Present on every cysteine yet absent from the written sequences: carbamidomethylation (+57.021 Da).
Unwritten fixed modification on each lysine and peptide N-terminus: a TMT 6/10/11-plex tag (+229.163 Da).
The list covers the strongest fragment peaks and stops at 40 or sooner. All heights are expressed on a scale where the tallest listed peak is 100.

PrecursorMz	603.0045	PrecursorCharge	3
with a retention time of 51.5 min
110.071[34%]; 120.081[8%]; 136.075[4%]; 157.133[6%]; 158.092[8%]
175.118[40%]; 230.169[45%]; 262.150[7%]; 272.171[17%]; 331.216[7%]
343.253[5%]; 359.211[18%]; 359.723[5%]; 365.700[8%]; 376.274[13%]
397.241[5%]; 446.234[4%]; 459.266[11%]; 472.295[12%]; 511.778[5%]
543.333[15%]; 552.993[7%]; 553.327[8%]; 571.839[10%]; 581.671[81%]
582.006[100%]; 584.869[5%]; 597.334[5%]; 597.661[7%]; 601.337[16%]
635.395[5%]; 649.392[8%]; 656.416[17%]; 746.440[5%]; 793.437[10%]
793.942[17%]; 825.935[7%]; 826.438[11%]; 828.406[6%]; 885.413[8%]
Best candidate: ELEPLKEM(ox)TSR, confident, 99%
Precursor error: -2.5 ppm; Backbone bonds with an ion: 7 of 10; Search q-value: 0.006; From protein: MOB kinase activator 3A (Mob3a, Q8BSU7); Residues: 204-214; Species: Mus musculus; Measured neutral mass: 1805.992 Da
Fragment ions:
158.092 y1-NH3
175.118 y1
230.169 tag ion
262.150 y2
331.216 a1
359.211 b1
446.234 y4-CH4SO
472.295 b2
581.671 prec-CH4SO+++
582.006 prec-CH4SO+++ isotope
584.869 b6++
597.334 prec-NH3+++
601.337 b3
649.392 b7++

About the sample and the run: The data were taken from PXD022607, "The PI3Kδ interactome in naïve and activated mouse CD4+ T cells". The material is from Mus musculus. Experimental condition: material: CD4+ T cell blasts; extract: streptavidin affinity purification; mixed: p110δ-AviTag vs control pull-down, unstimulated vs TCR-stimulated. Protein digestion was performed with trypsin. Mass spectrometer: Q Exactive Plus. Fragmentation method: HCD.